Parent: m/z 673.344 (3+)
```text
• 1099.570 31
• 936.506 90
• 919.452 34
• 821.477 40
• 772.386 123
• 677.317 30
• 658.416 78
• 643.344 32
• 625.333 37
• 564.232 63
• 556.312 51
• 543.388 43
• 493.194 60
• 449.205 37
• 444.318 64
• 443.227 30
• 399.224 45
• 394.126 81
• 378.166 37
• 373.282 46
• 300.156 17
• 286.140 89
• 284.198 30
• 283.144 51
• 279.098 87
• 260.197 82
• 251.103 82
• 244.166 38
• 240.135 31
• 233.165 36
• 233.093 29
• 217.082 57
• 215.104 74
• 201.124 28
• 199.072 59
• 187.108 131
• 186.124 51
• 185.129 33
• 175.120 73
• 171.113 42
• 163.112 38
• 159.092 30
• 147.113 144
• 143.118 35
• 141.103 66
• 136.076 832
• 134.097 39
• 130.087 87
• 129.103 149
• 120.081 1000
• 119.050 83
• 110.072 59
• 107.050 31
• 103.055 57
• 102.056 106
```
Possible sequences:
- (+57.02)-KAEGISEFYDYDVALIK, more likely than not, 80%
- K(+57.02)AEGISEFYDYDVALIK, less likely, 10%
Neutral mass: 2017.010 Da
Fragment matches (best match): {"120.081": "Imm-F", "136.076": "Imm-Y", "129.103": "y_1-H2O", "147.113": "y_1", "187.108": "internal DV-CO", "772.386": "b_7", "102.056": "Imm-E", "936.506": "y_8", "286.140": "internal DVA", "279.098": "internal YD", "130.087": "y_1-NH3", "251.103": "internal YD-CO", "260.197": "y_2", "394.126": "internal DYD", "658.416": "y_6", "215.104": "internal DV", "444.318": "y_4", "493.194": "internal DYDV", "199.072": "internal SE-H2O", "217.082": "internal SE", "556.312": "b_5", "186.124": "b_1", "373.282": "y_3", "399.224": "internal DVAL", "543.388": "y_5", "171.113": "internal GI", "821.477": "y_7", "449.205": "internal YDVA", "625.333": "b_6-H2O", "378.166": "internal YDV", "143.118": "internal GI-CO", "919.452": "b_8", "185.129": "internal AL", "643.344": "b_6", "240.135": "b_2-NH3", "1099.570": "y_9", "284.198": "internal VAL", "443.227": "b_4", "201.124": "internal IS", "300.156": "internal EGI"}

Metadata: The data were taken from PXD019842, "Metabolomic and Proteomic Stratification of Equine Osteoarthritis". The material is from Equus caballus. The sample: material: synovial fluid; extract: native (no depletion). The digest was prepared with trypsin. Instrument for these spectra: Q Exactive.